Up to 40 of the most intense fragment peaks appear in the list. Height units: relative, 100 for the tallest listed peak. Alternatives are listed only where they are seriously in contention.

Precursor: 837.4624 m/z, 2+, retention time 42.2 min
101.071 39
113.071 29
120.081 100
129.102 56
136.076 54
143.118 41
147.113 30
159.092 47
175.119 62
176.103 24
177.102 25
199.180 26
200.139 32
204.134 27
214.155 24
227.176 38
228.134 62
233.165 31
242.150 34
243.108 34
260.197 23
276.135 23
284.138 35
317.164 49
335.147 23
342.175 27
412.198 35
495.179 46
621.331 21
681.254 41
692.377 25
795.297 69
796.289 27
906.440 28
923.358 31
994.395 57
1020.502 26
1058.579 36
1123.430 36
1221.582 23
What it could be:
1. IFQNLN[Deamidated]GALDEVVLK (45%)
Precursor neutral mass: 1672.910 Da
Marked peaks: y1 147.113, y2 260.197, y10 1058.579, y1-H2O 129.102, a2 233.165, immonium Q 101.071, immonium F 120.081

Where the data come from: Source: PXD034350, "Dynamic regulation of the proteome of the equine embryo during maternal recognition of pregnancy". The sample was obtained from Equus caballus. Sample details: material: embryo (conceptus). Protease used: trypsin. Spectra were acquired by HCD fragmentation; the instrument was Q Exactive HF.